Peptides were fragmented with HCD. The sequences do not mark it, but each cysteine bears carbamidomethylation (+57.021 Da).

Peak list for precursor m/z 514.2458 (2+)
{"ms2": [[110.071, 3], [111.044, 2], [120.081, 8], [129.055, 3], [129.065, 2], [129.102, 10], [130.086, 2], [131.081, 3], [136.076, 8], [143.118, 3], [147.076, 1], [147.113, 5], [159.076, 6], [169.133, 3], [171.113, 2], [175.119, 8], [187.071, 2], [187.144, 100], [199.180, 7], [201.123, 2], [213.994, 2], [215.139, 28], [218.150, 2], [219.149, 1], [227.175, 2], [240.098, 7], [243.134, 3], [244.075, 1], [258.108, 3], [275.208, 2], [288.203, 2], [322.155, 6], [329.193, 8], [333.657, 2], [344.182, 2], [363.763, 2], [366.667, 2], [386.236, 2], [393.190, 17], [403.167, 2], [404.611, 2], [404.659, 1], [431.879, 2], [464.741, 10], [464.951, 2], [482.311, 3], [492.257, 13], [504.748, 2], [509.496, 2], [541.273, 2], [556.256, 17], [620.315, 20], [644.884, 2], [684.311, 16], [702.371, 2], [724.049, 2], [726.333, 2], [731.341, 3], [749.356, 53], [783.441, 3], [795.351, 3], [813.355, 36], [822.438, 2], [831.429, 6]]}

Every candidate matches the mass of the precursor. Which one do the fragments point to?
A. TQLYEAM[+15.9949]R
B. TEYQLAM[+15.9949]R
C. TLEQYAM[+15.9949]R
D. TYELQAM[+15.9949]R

Option: C; peptide: TLEQYAM[+15.9949]R. b and y ions matched in the spectrum: 3 for A, 3 for B, 8 for C and 3 for D.

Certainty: near certain
Assignments: 187.144 [a2], 749.356 [y6-CH4SO], 813.355 [y6], 215.139 [b2], 620.315 [y5-CH4SO], 393.190 [y3], 556.256 [y4], 684.311 [y5], 492.257 [y4-CH4SO], 175.119 [y1], 329.193 [y3-CH4SO], 136.076 [Imm-Y], 240.098 [int EQ-H2O], 322.155 [y2], 243.134 [int LE], 795.351 [y6-H2O], 258.108 [int EQ], 344.182 [b3]